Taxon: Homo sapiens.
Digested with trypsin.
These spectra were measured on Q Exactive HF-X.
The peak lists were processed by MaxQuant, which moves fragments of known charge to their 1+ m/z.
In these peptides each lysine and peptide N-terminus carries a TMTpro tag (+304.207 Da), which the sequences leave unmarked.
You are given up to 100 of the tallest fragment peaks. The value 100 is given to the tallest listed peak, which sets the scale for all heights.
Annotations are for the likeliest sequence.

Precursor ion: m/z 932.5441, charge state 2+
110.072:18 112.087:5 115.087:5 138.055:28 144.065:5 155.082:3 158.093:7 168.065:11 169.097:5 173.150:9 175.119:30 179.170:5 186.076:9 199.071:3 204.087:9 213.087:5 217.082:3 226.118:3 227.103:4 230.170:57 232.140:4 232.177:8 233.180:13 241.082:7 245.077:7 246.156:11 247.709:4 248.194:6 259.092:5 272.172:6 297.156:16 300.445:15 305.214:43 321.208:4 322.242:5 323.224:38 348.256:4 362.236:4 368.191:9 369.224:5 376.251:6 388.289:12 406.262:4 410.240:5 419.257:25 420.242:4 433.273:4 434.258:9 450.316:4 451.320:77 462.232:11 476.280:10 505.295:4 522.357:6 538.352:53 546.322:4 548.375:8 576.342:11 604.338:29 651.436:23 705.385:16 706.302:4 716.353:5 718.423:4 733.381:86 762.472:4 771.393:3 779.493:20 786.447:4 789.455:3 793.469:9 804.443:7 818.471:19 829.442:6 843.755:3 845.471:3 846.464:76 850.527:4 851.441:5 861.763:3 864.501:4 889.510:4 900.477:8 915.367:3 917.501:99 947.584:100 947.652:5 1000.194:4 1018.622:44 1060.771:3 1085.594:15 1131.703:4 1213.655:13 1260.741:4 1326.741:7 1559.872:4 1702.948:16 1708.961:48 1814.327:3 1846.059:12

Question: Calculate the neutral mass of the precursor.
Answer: Neutral mass = 2 × (m/z − 1.00728) = 1863.074 Da.

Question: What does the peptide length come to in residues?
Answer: Number of residues: 12.

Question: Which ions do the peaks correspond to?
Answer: 451.320: y1 +K, 538.352: y2 +S, 651.436: y3 +I, 779.493: y4 +Q, 850.527: y5 +A, 947.584: y6 +P, 1018.622: y7 +A, 1131.703: y8 +I, 1260.741: y9 +E, 419.257: b1 +N, 476.280: b2 +G, 604.338: b3 +Q, 733.381: b4 +E, 846.464: b5 +I, 917.501: b6 +A, 1085.594: b8 +PA, 1213.655: b9 +Q, 1326.741: b10 +I, 762.472: y4-NH3, 716.353: b4-NH3, 829.442: b5-NH3, 900.477: b6-NH3, 576.342: a3, 705.385: a4, 818.471: a5, 889.510: a6, 169.097: int AP, 297.156: int PAQ, 368.191: int APAQ, 410.240: int PAQI, 305.214: tag ion

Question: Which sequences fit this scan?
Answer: NGQEIAPAQISK
Confidence: almost certain

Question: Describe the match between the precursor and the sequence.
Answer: Error +1.4 ppm vs. calculated m/z 932.5428.

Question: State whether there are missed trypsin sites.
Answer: Count: 0.